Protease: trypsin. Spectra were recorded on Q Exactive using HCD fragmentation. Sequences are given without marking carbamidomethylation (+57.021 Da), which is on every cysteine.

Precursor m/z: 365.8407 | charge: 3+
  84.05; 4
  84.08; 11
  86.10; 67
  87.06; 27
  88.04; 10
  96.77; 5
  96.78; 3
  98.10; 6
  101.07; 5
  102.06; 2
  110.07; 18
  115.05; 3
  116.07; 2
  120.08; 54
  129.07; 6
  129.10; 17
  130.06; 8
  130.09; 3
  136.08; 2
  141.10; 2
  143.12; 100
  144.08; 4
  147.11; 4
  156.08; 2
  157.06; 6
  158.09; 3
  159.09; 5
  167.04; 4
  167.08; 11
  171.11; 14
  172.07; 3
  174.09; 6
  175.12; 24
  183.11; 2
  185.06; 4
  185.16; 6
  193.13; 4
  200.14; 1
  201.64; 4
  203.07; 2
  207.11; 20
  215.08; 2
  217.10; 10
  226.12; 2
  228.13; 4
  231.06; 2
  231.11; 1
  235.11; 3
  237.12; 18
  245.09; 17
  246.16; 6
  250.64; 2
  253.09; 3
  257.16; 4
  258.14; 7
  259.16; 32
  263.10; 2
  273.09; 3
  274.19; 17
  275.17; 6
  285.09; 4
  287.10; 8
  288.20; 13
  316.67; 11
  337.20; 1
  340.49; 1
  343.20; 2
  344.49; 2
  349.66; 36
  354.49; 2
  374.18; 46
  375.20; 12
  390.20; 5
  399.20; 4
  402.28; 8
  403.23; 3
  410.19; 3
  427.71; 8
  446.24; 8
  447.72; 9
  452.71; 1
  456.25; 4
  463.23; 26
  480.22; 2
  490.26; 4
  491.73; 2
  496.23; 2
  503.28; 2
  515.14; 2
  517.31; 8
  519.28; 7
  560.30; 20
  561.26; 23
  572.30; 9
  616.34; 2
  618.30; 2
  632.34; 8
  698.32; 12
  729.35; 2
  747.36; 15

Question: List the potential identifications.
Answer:
* NSFDDDKVR, 99%

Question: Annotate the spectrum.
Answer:
84.08,imm K-NH3
87.06,a1
88.04,imm D
120.08,imm F
158.09,y1-NH3
174.09,a2
175.12,y1
185.06,b2-NH3
193.13,y3-NH3^2
201.64,y3^2
250.64,y4-NH3^2
257.16,y2-NH3
259.16,y4^2
274.19,y2
316.67,y5^2
374.18,y6^2
402.28,y3
447.72,y7^2
517.31,y4
632.34,y5
729.35,y6-H2O
747.36,y6